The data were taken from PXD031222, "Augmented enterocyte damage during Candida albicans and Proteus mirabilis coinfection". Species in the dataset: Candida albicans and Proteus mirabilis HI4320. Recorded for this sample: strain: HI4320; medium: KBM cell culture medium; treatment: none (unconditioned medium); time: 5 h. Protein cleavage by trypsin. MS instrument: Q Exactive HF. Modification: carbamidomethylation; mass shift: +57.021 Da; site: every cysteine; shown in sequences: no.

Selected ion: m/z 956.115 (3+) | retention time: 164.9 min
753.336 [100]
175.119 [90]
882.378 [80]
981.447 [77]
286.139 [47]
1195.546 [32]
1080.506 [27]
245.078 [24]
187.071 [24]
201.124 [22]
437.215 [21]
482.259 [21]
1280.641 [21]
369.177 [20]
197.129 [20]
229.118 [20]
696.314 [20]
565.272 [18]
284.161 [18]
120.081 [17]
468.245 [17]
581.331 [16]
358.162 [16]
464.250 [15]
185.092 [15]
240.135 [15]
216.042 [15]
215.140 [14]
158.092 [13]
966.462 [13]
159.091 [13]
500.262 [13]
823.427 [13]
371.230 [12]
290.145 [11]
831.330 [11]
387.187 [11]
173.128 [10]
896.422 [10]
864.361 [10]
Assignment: EGVITVEEGTGLEDELDVVEGMQFDR, 0.95; EGVTIVEEGTGLEDELDVVEGMQFDR, 0.05
Mods: none
Calculated mass: 2865.3226 Da
Observed mass: 2865.323 Da
Stretches of unproven order: E1-G2, I4-L16
Assigned peaks, taking the likeliest candidate:
m/z 120.08: Imm-F
m/z 158.09: y1-NH3
m/z 173.13: int TV-CO
m/z 175.12: y1
m/z 187.07: b2
m/z 197.13: int IT-H2O
m/z 201.12: int TV
m/z 215.14: int IT
m/z 229.12: int VE
m/z 245.08: int ED
m/z 286.14: b3
m/z 290.15: y2
m/z 358.16: int VEE
m/z 371.23: int GVIT
m/z 437.22: y3
m/z 482.26: b5-H2O
m/z 565.27: y4
m/z 581.33: b6-H2O
m/z 696.31: y5
m/z 753.34: y6
m/z 864.36: y7-H2O
m/z 882.38: y7
m/z 981.45: y8
m/z 1080.51: y9
m/z 1195.55: y10